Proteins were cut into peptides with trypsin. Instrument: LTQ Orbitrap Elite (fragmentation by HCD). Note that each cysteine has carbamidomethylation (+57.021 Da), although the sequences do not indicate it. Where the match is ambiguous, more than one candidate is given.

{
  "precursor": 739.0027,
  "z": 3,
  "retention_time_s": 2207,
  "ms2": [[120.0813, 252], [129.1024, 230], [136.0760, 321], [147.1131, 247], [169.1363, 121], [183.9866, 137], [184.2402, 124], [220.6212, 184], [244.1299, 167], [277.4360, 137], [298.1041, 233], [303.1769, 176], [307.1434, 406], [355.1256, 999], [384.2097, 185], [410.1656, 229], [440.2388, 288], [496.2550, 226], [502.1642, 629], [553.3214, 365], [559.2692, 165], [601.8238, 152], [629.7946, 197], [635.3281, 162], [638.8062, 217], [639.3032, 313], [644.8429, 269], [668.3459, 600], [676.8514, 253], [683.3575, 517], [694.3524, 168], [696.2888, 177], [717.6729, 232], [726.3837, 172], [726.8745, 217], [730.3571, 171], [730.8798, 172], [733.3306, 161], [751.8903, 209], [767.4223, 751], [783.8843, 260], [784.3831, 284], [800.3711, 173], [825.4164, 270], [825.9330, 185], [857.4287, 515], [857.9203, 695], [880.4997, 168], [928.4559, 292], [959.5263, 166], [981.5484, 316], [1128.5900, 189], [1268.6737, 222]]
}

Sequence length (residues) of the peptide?
Number of residues: 20.

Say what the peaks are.
  355.13 b4
  767.42 y7
  502.16 b5
  668.35 y6
  857.43 y15(2+)
  553.32 y5
  981.55 y9
  440.24 y4
  784.38 y14(2+) iso1
  644.84 y12-CH4SO(2+)
  783.88 y14(2+)
  676.85 y12(2+)
  120.08 immonium F
  298.10 b3
  717.67 prec-CH4SO(3+)
  751.89 y14-CH4SO(2+)
  1128.59 y10
  384.21 y7(2+)
  220.62 y4(2+)
  303.18 y3
  726.38 y13(2+)
  880.50 y8
  733.33 prec-NH3(3+)

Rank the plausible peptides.
[Gln->pyro-Glu]-QDAGM[Oxidation]FDVSHM[Oxidation]TIVDLHGAR
Confidence: 99%

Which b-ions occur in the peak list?
b3, b4 and b5.

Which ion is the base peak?
m/z 355.1256 = b4; the first 4 residues (QDAG), charge 1+.

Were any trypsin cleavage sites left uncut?
None were missed.